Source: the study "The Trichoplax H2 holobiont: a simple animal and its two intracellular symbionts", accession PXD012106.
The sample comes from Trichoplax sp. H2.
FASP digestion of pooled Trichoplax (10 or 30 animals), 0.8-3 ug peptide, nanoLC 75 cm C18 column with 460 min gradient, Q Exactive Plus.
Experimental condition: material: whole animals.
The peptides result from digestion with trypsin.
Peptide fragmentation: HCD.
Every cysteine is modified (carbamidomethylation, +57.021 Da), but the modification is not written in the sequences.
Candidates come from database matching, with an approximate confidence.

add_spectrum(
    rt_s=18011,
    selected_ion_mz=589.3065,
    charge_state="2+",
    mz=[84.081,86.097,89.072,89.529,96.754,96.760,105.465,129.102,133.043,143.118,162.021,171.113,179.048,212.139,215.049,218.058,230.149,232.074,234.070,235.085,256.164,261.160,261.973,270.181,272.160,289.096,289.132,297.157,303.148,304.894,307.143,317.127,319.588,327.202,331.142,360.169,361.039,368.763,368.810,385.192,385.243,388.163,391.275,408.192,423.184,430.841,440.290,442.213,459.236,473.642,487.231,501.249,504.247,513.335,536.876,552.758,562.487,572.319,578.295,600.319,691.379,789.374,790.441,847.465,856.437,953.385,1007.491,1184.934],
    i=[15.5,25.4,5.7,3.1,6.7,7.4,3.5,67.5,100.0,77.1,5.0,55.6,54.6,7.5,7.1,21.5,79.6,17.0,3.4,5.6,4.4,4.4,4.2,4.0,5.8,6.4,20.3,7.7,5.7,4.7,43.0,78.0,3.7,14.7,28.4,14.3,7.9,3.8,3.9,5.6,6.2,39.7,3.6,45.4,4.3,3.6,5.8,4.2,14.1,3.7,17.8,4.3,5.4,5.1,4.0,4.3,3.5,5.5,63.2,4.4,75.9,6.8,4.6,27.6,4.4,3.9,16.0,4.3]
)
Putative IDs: {"VACGVIGITKC": "99%"}
Theoretical neutral mass: 1176.5995 Da | Precursor mass error: -0.9 ppm | Bond coverage: 8 of 10 | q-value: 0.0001
Interpreted peaks: 133.043 (imm(C(cam))), 230.149 (internal TK), 317.127 (internal CGV), 143.118 (a2), 691.379 (y6), 578.295 (y5), 171.113 (b2), 179.048 (y1), 408.192 (y3), 307.143 (y2), 388.163 (b4), 331.142 (b3), 847.465 (y8), 86.097 (imm(L/I)), 218.058 (internal CG), 289.132 (y2-H2O), 487.231 (b5), 232.074 (internal AC), 1007.491 (y9), 84.081 (imm(K-NH3)), 327.202 (internal GVIG), 360.169 (a4), 459.236 (a5), 212.139 (internal TK-H2O), 289.096 (internal ACG), 385.243 (internal IGIT), 272.160 (internal GIT), 303.148 (a3), 572.319 (a6), 504.247 (y9^2), 790.441 (y7), 600.319 (b6), 270.181 (internal GVI)